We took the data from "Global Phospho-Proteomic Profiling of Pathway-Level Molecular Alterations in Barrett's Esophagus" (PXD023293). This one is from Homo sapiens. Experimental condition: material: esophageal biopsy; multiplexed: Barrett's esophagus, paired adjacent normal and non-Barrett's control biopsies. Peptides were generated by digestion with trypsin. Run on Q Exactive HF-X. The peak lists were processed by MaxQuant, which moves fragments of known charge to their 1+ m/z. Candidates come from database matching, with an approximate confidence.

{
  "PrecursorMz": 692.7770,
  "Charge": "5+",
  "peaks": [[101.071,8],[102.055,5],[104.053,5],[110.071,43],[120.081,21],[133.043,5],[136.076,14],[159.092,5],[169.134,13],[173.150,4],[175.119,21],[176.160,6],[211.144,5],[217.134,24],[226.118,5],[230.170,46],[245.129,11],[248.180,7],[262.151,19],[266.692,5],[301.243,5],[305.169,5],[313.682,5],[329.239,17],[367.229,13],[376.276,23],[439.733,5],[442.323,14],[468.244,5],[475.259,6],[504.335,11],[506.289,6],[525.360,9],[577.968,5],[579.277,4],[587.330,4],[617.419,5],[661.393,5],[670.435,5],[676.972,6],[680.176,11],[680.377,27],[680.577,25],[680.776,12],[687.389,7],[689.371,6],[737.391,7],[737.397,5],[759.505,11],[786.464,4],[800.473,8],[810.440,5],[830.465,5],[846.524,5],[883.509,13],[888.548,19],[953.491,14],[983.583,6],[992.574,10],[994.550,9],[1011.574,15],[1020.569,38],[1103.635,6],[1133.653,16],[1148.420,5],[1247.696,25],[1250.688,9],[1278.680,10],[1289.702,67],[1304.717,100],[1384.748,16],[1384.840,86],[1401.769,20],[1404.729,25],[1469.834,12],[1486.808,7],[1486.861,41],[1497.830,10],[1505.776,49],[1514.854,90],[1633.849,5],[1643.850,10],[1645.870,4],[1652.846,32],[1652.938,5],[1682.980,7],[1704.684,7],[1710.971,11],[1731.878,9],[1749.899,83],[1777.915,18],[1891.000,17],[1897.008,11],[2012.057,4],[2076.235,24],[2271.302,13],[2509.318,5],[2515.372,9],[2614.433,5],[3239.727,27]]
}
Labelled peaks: 101.071 [imm. Q] | 102.055 [imm. E] | 110.071 [imm. H] | 120.081 [imm. F] | 175.119 [y(1)] | 211.144 [IP internal] | 217.134 [PF-CO internal] | 230.170 [intact tag] | 245.129 [PF internal] | 262.151 [y(2)] | 301.243 [a(1)] | 329.239 [b(1)] | 442.323 [b(2)] | 689.371 [p-NH3 5+] | 883.509 [b(6)] | 992.574 [a(7)] | 1020.569 [b(7)] | 1103.635 [y(7)] | 1133.653 [b(8)] | 1247.696 [b(9)] | 1289.702 [y(9)] | 1304.717 [b(10)] | 1384.748 [b(11)-NH3] | 1401.769 [b(11)] | 1404.729 [y(10)] | 1486.861 [a(12)] | 1497.830 [b(12)-NH3] | 1505.776 [y(11)] | 1514.854 [b(12)] | 1652.846 [y(12)] | 1682.980 [a(14)] | 1710.971 [b(14)] | 1731.878 [y(13)-H2O] | 1749.899 [y(13)]
Candidate: (+229.16)-VIPSQEHLNGPLPVPFTN(+0.98)GEIQK(+229.16)ENSR (99%)
Modified residues: a TMT 6/10/11-plex tag on the N-terminus, deamidation on N18 and a TMT 6/10/11-plex tag on K23; Elemental formula: C148[13C]8H249N39[15N]2O47; Calculated mass: 3458.8564 Da; Intensity explained: 57%; Bond coverage: 17 of 26; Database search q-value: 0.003; Neutral mass: 3458.849 Da; Residues whose order the peaks leave open: P3-E6, P13-V14, G19-E20, I21-N25